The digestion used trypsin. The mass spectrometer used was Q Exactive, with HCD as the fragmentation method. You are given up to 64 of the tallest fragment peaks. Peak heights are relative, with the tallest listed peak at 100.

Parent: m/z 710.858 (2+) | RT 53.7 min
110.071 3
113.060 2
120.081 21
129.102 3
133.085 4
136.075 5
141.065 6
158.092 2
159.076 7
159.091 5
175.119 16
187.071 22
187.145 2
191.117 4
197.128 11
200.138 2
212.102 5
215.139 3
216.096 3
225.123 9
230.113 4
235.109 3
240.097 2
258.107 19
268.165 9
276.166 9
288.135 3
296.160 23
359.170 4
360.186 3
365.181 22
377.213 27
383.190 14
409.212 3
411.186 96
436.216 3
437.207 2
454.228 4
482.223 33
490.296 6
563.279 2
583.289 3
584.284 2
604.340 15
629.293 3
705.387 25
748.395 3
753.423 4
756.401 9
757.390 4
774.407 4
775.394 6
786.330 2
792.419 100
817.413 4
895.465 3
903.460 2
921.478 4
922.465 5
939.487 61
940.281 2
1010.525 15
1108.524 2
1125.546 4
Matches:
1. [-17.0265]-QLADAFSTNITTR 99%
Formula: C61H97N17O22 | Calculated monoisotopic mass: 1419.6994 Da | Cleavages seen: 11 of 12 | Observed mass: 1419.701 Da
Labelled peaks:
| m/z | ion |
|---|---|
| 120.08 | immonium F |
| 158.09 | y1-NH3 |
| 159.08 | int(AD-CO) |
| 175.12 | y1 |
| 187.07 | int(AD) |
| 187.15 | int(IT-CO) |
| 197.13 | a2 |
| 215.14 | int(IT) |
| 216.10 | int(TN) |
| 225.12 | b2 |
| 235.11 | int(FS) |
| 258.11 | int(ADA) |
| 268.17 | a3 |
| 276.17 | y2 |
| 296.16 | b3 |
| 360.19 | y3-NH3 |
| 377.21 | y3 |
| 383.19 | a4 |
| 411.19 | b4 |
| 454.23 | a5 |
| 482.22 | b5 |
| 490.30 | y4 |
| 563.28 | y10 2+ |
| 604.34 | y5 |
| 629.29 | b6 |
| 705.39 | y6 |
| 774.41 | y7-H2O |
| 775.39 | y7-NH3 |
| 792.42 | y7 |
| 921.48 | y8-H2O |
| 922.47 | y8-NH3 |
| 939.49 | y8 |
| 1010.53 | y9 |
| 1108.52 | y10-NH3 |
| 1125.55 | y10 |